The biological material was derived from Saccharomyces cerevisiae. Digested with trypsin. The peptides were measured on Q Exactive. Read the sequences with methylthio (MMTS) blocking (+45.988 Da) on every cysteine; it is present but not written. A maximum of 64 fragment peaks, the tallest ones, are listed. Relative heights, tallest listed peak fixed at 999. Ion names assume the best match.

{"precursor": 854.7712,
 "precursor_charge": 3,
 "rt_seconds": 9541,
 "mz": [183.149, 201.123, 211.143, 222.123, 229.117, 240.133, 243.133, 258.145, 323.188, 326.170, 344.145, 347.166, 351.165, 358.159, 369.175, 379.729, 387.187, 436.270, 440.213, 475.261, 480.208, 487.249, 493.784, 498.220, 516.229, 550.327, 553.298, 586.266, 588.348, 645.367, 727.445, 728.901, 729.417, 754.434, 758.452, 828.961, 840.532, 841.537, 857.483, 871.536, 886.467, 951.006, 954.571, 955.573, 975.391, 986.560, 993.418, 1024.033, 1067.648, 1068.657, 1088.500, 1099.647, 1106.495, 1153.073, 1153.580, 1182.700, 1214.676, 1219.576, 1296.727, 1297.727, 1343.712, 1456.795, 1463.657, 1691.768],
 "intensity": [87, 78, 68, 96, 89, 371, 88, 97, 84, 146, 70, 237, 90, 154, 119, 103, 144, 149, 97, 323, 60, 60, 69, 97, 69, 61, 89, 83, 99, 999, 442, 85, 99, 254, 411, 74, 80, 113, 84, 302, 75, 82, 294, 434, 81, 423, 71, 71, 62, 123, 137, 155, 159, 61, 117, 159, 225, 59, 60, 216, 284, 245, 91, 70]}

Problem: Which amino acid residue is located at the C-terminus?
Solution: That is arginine (R).

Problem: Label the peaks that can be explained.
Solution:
347.166 → y3+ +GDR
475.261 → y4+ +K
588.348 → y5+ +I
645.367 → y6+ +G
323.188 → y6++
758.452 → y7+ +L
379.729 → y7++
871.536 → y8+ +L
436.270 → y8++
986.560 → y9+ +D
493.784 → y9++
1099.647 → y10+ +L
550.327 → y10++
1214.676 → y11+ +D
1343.712 → y12+ +E
1456.795 → y13+ +L
728.901 → y13++
828.961 → y15++ +SI
886.467 → y16++ +D
1024.033 → y18++ +FQ
1153.073 → y20++ +EE
258.145 → b2+ +EK
387.187 → b3+ +E
516.229 → b4+ +E
993.418 → b8+
1106.495 → b9+ +I
1219.576 → b10+ +L
1463.657 → b12+ +ED
1691.768 → b14+ +LD
240.133 → b2-H2O+
369.175 → b3-H2O+
498.220 → b4-H2O+
975.391 → b8-H2O+
1088.500 → b9-H2O+
201.123 → int. SI
229.117 → int. DL
243.133 → int. LE
344.145 → int. DLD
358.159 → int. LED
1153.580 → y20++ 13C

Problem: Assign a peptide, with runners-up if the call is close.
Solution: EKEEFQDSILEDLDLLGIKGDR
Match confidence: firm, 99%